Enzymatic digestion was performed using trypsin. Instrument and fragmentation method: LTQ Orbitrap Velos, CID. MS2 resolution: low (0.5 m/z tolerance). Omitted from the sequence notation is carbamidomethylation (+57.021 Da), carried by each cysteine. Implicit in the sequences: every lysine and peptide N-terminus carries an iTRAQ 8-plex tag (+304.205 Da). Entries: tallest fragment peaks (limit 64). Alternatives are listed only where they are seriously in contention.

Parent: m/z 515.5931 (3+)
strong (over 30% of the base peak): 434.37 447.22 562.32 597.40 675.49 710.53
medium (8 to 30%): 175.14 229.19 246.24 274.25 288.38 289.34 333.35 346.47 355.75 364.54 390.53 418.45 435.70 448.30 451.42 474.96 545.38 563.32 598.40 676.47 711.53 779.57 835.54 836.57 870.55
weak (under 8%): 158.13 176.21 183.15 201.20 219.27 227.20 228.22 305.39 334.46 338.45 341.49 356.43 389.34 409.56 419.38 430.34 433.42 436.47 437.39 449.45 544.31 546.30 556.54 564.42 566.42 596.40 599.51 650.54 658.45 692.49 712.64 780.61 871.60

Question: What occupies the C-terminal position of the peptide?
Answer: Arginine, written R.

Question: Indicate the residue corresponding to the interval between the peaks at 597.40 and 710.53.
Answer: The step is 113.13; leucine or isoleucine (L/I) has residue mass 113.08 and matches it.

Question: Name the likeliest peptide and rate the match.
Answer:
1. EYLCLDNSAR, probability 0.99

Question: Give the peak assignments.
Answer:
ion	m/z
y(5)	562.32
b(2)	597.40
y(6)	675.49
y(4)	447.22
b(3)	710.53
b(1)	434.37
y(7)(2+)	418.45
y(7)	835.54
y(5) M+1	563.32
y(3)	333.35
y(2)	246.24
y(1)	175.14
b(2) M+1	598.40
y(5)-17	545.38
y(6) M+1	676.47
b(3) M+1	711.53
b(4)	870.55
y(4) M+1	448.30
y(2)-17	229.19
y(8)(2+)	474.96
y(7) M+1	836.57
y(6)(2+)	338.45
b(4) M+1	871.60
y(6)-17	658.45
y(5)-18	544.31
b(8)(2+)	650.54
y(4)-17	430.34
b(3)-18	692.49
y(5)-17 M+1	546.30
y(2)-18	228.22
y(9)(2+)	556.54

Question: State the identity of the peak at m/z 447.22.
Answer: At m/z 447.22: y(4), corresponding to the last 4 residues (NSAR), charge 1+.